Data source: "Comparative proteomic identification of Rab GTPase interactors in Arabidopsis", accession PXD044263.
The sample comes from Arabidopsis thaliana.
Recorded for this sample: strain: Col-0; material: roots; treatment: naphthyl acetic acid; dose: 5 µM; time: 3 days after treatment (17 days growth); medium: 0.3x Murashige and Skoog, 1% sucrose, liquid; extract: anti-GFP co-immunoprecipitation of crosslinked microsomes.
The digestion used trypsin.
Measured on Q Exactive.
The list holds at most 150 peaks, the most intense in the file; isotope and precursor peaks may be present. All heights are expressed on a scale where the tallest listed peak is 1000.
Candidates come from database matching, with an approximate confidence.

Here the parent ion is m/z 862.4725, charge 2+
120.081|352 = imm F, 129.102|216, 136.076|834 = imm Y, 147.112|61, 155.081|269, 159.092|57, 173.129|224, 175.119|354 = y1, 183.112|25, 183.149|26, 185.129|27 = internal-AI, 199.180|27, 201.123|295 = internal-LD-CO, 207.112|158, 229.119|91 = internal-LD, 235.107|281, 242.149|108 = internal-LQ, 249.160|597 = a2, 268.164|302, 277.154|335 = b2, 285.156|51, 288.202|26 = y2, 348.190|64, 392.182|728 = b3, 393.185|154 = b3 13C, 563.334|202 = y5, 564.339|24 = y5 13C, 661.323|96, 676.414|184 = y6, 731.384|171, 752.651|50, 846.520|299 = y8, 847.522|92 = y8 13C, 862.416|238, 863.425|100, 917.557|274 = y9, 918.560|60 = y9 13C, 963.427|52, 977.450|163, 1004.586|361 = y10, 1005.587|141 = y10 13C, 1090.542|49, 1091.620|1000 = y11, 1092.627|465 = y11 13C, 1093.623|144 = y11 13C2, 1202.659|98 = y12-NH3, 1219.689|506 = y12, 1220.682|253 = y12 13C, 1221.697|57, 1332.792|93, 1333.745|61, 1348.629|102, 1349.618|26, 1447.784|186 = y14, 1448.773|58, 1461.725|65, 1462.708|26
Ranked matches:
  YLDLQSSAGLLGFAIR, near certain
Theoretical neutral mass: 1722.9305 Da | Bonds covered: 11 of 15